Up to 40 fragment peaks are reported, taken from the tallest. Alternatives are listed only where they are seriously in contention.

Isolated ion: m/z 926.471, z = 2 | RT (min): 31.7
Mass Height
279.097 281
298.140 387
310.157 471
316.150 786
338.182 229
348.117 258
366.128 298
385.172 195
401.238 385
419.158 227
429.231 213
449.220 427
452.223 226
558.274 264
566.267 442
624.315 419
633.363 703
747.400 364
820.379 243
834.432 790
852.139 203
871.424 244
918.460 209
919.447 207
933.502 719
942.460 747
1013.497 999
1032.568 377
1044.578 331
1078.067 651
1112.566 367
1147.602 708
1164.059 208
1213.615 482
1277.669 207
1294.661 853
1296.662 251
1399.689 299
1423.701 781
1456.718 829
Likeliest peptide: VTDIEFDVVSNPEFLK (firm, 99%)
Mods: none
Elemental formula: C85H130N18O28
Monoisotopic mass: 1850.9302 Da
Order not shown by the fragments: V1-D3, P12-K16
Ions assigned: 1294.661 y11, 834.432 y7, 316.150 b3, 1423.701 y12, 933.502 y8, 1147.602 y10, 633.363 y5, 298.140 b3-H2O, 401.238 a4, 1032.568 y9, 747.400 y6, 558.274 b5, 820.379 b7, 429.231 b4, 919.447 b8

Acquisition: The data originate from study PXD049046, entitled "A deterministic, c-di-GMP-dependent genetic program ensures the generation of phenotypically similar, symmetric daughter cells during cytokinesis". Origin (species): Myxococcus xanthus. Protease used: trypsin. Instrument and fragmentation method: Orbitrap Exploris 480, HCD.